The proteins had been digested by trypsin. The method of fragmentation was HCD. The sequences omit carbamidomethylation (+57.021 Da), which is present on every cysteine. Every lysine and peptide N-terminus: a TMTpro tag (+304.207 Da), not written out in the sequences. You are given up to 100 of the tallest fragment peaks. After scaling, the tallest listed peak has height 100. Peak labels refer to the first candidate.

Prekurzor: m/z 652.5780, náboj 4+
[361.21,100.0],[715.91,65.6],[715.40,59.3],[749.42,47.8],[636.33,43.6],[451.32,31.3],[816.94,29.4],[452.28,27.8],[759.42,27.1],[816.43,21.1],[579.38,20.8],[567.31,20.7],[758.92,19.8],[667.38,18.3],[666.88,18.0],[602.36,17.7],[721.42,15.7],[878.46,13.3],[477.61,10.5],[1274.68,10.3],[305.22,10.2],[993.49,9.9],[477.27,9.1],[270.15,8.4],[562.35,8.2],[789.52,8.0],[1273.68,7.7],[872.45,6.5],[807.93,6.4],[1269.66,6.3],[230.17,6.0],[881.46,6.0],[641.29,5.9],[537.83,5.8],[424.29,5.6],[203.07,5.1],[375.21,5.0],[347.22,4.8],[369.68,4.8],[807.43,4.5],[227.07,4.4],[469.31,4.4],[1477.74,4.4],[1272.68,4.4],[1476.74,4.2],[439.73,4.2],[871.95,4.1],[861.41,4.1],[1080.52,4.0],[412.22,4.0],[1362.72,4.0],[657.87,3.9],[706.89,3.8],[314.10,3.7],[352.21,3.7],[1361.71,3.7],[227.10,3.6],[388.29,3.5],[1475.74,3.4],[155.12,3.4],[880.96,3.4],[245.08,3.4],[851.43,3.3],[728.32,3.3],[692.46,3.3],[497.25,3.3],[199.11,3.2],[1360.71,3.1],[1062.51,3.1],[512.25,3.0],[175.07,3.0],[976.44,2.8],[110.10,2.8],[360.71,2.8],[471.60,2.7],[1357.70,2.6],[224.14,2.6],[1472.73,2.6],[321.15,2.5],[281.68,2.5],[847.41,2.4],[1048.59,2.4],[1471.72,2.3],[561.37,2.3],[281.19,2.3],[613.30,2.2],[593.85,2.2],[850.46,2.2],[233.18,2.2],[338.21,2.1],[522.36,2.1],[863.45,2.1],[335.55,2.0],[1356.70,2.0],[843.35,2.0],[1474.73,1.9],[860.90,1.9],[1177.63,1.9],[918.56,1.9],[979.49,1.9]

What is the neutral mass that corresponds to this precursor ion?
A neutral mass of 2606.283 Da follows from (m/z − 1.00728) × 4.

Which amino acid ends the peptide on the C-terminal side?
K, that is, lysine.

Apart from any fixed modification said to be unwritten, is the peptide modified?
Yes, report phosphorylation on S3.

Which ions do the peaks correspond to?
y1 +K at 451.32, y2 +Q at 579.38, y3 +L at 692.46, y4 +P at 789.52, y5 +E at 918.56, y6 2+ +R at 537.83, y7 2+ +E at 602.36, y8 2+ +E at 666.88, y9 2+ +P at 715.40, y9 3+ at 477.27, y10 2+ +S at 758.92, y11 2+ +D at 816.43, y12 2+ +E at 880.96, b1 +F at 452.28, b2 +D at 567.31, b5 +S(ph)LE at 976.44, y2-H2O at 561.37, y2-NH3 at 562.35, y2-NH3 2+ at 281.68, y7-NH3 2+ at 593.85, y8-H2O 2+ at 657.87, y9-NH3 2+ at 706.89, y11-H2O 2+ at 807.43, y11-NH3 2+ at 807.93, y12-H2O 2+ at 871.95, b3-H3PO4 at 636.33, b4-H3PO4 at 749.42, b5-H3PO4 at 878.46, b6-H3PO4 at 993.49, b7-H3PO4 at 1080.52, b12-H3PO4 2+ at 860.90, a1 at 424.29, internal DS-CO at 175.07, internal PE-CO at 199.11, internal DS at 203.07, internal ED-H2O at 227.07, internal PE at 227.10, internal ED at 245.08, internal PEER at 512.25, internal PEERE at 641.29, cleaved tag at 305.22, y9 3+ isotope at 477.61, y8 2+ isotope at 667.38, y9 2+ isotope at 715.91, y10 2+ isotope at 759.42, y11 2+ isotope at 816.94, y12-H2O 2+ isotope at 872.45, y12 2+ isotope at 881.46

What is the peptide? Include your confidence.
FDS(ph)LEDSPEEREPLQK
How sure: 99%

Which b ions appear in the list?
b1, b2 and b5.